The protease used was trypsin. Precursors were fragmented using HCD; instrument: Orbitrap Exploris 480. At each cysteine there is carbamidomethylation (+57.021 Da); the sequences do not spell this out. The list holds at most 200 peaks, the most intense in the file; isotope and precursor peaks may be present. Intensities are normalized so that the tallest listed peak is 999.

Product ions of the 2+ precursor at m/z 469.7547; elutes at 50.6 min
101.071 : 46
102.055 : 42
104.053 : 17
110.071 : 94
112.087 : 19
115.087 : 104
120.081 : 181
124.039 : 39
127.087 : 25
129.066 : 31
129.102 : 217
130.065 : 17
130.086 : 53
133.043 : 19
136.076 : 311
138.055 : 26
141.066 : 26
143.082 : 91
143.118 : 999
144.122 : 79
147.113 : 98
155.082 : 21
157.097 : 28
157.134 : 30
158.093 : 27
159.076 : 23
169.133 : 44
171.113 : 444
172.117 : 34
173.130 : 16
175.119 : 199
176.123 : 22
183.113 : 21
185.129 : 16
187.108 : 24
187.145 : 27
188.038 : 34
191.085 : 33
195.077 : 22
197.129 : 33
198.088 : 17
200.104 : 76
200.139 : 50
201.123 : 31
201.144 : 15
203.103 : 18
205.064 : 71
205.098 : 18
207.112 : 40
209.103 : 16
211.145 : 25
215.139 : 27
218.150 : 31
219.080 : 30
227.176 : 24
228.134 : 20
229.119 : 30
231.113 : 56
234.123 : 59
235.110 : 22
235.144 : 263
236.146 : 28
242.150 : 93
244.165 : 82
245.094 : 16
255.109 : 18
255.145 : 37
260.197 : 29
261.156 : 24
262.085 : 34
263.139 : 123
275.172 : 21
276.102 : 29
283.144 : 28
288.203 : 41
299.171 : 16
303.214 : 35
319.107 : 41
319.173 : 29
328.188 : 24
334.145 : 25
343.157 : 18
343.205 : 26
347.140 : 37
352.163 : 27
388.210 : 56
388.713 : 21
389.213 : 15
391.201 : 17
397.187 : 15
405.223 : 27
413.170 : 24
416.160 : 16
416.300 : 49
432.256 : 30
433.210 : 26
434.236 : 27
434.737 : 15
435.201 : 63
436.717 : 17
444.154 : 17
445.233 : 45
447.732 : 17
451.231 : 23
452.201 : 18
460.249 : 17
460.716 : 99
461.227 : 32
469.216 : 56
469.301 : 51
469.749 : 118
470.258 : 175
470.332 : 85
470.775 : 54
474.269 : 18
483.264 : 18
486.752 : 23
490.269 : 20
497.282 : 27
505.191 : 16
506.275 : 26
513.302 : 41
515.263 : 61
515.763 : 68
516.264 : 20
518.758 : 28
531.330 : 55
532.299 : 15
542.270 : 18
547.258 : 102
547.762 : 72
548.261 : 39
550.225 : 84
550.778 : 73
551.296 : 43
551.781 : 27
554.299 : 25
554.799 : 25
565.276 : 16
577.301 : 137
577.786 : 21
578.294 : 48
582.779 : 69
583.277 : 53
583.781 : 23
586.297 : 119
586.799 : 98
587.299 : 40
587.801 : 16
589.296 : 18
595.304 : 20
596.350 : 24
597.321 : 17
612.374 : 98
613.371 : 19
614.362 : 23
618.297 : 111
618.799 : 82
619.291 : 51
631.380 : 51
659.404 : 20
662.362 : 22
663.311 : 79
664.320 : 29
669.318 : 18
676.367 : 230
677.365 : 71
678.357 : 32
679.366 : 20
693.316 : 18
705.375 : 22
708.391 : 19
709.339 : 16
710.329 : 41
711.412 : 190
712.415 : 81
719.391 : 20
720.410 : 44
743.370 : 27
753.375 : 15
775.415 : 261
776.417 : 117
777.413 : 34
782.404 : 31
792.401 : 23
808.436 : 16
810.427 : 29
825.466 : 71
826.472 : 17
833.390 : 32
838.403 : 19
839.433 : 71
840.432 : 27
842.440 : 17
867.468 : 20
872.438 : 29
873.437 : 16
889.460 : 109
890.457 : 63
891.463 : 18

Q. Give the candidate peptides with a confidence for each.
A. {"VYVSVM(ox)PK": 0.99}

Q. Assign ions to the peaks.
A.
ion	m/z
M immonium	104.053
y1-H2O	129.102
y1-NH3	130.086
Y immonium	136.076
y1	147.113
a2	235.144
a2 M+1	236.146
y2	244.165
b2	263.139
y3	391.201
y4	490.269
y5-CH4SO	513.302
y5	577.301
y6-CH4SO	612.374
y6	676.367
y6 M+1	677.365
b7	792.401
y7	839.433
y7 M+1	840.432
Probable co-eluting peptide: AVAAGM(ox)NPM(ox)DLKR, charge 3, m/z 469.24; its peaks: b2 171.113, y1 175.119, b3 242.150, y2 303.214, y3 416.300, y5 678.357, y6 775.415, y7 889.460